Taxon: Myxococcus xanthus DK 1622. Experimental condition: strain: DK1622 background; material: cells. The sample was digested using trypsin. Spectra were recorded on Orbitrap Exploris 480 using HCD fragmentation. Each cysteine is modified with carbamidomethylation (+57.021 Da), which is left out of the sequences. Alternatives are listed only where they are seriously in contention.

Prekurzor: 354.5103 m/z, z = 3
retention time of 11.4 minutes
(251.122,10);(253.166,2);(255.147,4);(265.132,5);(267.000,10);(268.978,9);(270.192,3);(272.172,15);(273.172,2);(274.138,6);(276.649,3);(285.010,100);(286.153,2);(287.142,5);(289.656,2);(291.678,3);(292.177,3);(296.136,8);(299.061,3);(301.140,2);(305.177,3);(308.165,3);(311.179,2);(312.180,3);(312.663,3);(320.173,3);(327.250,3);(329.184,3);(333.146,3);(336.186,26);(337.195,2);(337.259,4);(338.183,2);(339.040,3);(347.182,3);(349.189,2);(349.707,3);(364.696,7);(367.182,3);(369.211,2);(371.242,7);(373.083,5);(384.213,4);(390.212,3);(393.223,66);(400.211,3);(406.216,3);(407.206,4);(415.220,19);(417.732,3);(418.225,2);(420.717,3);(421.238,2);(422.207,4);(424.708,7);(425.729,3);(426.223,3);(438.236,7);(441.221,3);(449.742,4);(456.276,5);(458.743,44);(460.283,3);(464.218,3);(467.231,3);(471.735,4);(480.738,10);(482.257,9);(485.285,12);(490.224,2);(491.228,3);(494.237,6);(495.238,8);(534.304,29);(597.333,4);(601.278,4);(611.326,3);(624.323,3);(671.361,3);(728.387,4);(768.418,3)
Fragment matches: 272.172 y2, 371.242 y3, 534.304 y4, 671.361 y5, 336.186 y5++, 728.387 y6, 364.696 y6++, 415.220 y7++, 480.738 y8++, 255.147 y2-NH3, 406.216 y7-H2O++, 471.735 y8-H2O++, 296.136 int TGH
Ranking:
1. TMTGHYVPR	firm, 99%
Mods: none | Formula: C46H72N14O13S | Calculated monoisotopic mass: 1060.5124 Da | Explained intensity: 23% | Cleavages seen: 7 of 8 | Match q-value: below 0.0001 | Stretches of unproven order: P8-R9